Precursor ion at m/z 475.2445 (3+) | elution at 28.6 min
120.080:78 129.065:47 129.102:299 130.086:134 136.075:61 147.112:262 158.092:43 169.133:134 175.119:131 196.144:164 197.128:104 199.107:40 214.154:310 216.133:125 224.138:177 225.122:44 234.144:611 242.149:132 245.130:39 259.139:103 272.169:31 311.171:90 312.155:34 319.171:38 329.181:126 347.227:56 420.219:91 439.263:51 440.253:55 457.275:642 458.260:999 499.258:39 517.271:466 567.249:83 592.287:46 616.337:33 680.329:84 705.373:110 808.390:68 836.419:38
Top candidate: VNHSELQVPTSGR
Reliability: confident
Modified residues: none
Chemical formula: C59H98N20O21
Calculated mass: 1422.7215 Da
Mass error: -6.9 ppm
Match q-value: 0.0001
Protein match: Protein VAC14 homolog (Vac14, Q80WQ2)
Species: Mus musculus
Interpreted peaks: 158.09 y1-17; 175.12 y1; 259.14 y5^2; 319.17 y3; 420.22 y4; 499.26 y5-18; 517.27 y5; 567.25 b5; 616.34 y6; 680.33 b6; 808.39 b7

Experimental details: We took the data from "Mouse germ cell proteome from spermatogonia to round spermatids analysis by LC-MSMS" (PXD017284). This sample is of Mus musculus origin. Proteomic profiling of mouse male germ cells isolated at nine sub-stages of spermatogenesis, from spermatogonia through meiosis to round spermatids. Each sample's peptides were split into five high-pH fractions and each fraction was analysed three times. The sample was digested using trypsin. The instrument was Q Exactive HF, and the fragmentation method was HCD.